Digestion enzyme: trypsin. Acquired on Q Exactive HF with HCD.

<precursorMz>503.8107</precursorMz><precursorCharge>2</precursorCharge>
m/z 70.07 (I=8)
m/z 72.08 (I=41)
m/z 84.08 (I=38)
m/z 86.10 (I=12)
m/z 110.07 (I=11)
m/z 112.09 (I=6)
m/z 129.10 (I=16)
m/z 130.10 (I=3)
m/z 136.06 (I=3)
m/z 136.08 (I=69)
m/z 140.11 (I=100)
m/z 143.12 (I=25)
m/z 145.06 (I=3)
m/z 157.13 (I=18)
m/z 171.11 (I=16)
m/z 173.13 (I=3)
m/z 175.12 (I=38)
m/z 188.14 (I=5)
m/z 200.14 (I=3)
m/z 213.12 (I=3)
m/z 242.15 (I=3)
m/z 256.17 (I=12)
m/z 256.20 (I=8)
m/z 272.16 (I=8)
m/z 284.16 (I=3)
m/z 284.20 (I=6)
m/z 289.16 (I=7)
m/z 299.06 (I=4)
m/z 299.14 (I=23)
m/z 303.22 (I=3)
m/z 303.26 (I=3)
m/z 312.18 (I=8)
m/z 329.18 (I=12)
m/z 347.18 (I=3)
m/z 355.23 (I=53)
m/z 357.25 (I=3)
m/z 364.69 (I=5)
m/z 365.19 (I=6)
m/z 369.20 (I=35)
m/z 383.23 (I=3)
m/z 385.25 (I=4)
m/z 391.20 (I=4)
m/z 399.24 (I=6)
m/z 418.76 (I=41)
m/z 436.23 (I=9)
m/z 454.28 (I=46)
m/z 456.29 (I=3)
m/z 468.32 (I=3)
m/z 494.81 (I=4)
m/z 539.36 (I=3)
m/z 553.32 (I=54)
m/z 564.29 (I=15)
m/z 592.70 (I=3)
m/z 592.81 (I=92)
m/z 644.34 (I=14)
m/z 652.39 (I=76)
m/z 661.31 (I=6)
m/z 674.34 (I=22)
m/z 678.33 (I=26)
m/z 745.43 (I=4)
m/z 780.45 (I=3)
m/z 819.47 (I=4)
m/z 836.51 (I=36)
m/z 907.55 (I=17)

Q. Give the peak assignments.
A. y1 +R at 175.12 | y2 +H at 312.18 | y3 +G at 369.20 | y4 +K[Propionyl] at 553.32 | y5 +V at 652.39 | y6 +K[Propionyl] at 836.51 | y6++ at 418.76 | y7 +A at 907.55 | y7++ at 454.28 | b2 +VA at 171.11 | b3 +K[Propionyl] at 355.23 | a2 at 143.12 | precursor-H2O++ at 494.81 | internal K[Propionyl]G at 242.15 | internal AK[Propionyl] at 256.17 | internal K[Propionyl]V-CO at 256.20 | internal K[Propionyl]V at 284.20 | internal K[Propionyl]VK[Propionyl] at 468.32 | immonium V at 72.08 | immonium H at 110.07 | immonium R-NH3 at 112.09

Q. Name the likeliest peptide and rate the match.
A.
#1 VAK[Propionyl]VK[Propionyl]GHR (good, 90%)

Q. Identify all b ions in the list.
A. b2 and b3.

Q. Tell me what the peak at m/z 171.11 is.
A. At m/z 171.11 the ion is b2, which denotes the first 2 residues (VA), charge 1+.

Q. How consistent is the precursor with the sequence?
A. Referenced to the computed m/z of 503.8115, the error is -1.5 ppm.

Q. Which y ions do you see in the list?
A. y1, y2, y3, y4, y5, y6 and y7.